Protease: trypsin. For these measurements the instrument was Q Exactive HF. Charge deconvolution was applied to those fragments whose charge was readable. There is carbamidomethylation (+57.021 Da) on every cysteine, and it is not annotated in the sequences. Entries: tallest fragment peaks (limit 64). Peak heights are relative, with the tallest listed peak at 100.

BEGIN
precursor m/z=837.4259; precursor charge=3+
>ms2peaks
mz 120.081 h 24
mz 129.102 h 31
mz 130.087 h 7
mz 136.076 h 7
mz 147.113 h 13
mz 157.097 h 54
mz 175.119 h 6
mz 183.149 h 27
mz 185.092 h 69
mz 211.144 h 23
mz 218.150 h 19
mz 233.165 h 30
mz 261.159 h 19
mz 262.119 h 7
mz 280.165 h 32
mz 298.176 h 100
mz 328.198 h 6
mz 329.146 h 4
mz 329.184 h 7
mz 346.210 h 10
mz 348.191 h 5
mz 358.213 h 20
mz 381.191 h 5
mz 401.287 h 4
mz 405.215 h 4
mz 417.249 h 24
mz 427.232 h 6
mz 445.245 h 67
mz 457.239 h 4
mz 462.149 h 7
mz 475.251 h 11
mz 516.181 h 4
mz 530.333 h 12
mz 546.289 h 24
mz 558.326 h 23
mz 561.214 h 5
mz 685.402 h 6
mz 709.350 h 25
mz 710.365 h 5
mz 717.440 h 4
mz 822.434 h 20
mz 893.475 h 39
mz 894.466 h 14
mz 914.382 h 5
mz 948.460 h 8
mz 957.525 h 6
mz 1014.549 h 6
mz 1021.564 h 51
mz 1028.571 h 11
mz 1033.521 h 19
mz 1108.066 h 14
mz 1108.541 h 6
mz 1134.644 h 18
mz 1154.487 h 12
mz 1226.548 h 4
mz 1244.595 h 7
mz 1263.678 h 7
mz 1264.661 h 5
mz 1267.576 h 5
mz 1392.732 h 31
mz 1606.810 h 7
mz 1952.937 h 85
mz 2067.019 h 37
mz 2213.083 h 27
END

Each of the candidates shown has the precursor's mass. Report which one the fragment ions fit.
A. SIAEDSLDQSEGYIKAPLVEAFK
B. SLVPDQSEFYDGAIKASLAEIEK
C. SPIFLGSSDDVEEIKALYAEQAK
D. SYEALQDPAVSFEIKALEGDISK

C, sequence SPIFLGSSDDVEEIKALYAEQAK. Matched b and y ions stand at 1 for A, 1 for B, 21 for C and 1 for D.

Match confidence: firm, 99%
Fragment annotation: immonium F at 120.081; y1-H2O at 129.102; y1-NH3 at 130.087; immonium Y at 136.076; y1 at 147.113; a2 at 157.097; internal PI-CO at 183.149; b2 at 185.092; internal PI at 211.144; y2 at 218.150; internal IF-CO at 233.165; internal IF at 261.159; b3-H2O at 280.165; b3 at 298.176; y3-H2O at 328.198; internal AEQ at 329.146; y3-NH3 at 329.184; y3 at 346.210; internal ALY at 348.191; internal PIF at 358.213; internal FLGS at 405.215; a4 at 417.249; b4-H2O at 427.232; b4 at 445.245; y4-H2O at 457.239; y4 at 475.251; a5 at 530.333; y5 at 546.289; b5 at 558.326; y6 at 709.350; y7 at 822.434; y8 at 893.475; y17(2+) at 948.460; y9 at 1021.564; y19(2+) at 1033.521; y10 at 1134.644; y11 at 1263.678; y12 at 1392.732; y14 at 1606.810; y18 at 1952.937; y20 at 2213.083